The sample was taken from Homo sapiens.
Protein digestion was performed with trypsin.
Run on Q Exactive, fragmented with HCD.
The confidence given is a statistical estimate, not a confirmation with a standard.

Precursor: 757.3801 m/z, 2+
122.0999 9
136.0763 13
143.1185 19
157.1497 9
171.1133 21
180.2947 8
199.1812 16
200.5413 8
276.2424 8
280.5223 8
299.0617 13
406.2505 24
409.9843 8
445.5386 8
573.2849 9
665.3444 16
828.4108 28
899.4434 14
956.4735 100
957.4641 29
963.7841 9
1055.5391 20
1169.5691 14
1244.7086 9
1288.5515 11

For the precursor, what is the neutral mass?
Taking the proton mass 1.00728 off the m/z and then multiplying by 2 gives 1512.746 Da.

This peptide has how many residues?
Residues: 15.

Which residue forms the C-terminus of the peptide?
It is arginine (R).

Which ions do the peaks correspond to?
956.4735: y9+, 828.4108: y7+, 406.2505: y4+, 171.1133: b2+, 1055.5391: y10+, 143.1185: a2+, 665.3444: y6+, 1169.5691: y11+, 899.4434: y8+, 136.0763: imm(Y)

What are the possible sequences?
AVSSNVGAYMQPGAR(+6)
Certainty: firm

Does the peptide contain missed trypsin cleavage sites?
No site was missed.

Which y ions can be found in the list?
y4, y6, y7, y8, y9, y10 and y11.

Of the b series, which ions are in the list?
b2.